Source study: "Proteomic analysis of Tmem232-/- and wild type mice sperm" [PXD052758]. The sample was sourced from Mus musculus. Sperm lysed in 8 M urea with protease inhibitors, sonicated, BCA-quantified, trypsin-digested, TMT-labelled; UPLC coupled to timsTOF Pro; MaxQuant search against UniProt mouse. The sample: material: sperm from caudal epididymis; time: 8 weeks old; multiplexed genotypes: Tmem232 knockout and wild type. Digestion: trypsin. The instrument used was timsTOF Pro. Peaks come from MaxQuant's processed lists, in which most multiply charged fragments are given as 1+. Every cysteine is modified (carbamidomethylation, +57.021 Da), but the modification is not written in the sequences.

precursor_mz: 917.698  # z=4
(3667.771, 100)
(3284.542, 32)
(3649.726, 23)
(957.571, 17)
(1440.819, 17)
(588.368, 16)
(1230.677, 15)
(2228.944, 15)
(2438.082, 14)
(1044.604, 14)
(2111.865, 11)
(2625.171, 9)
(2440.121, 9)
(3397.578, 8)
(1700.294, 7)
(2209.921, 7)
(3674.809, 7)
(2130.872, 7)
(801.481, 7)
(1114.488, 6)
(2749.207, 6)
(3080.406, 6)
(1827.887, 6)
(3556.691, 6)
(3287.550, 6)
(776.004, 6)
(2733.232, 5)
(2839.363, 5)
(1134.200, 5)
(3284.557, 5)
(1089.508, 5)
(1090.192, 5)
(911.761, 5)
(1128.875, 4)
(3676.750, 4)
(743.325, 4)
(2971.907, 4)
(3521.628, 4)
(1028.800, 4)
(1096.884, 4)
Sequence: LGVNPTSCHGWVLGEHGDSSVPIWSGVNVAGVTLK plus a calcium ion in place of two protons (+37.947 Da), site not determined
Reliability: 40%
Neutral mass: 3666.763 Da
Matched peaks:
588.368,y6
801.481,y8
957.571,y10
1044.604,y11
1230.677,y12
1440.819,y14
2839.363,y27
3284.542,y31
1114.488,b21++
743.325,b21+++
2438.082,b23
3080.406,b29
3521.628,b34
2111.865,b20-NH3
2209.921,b21-H2O
3667.771,prec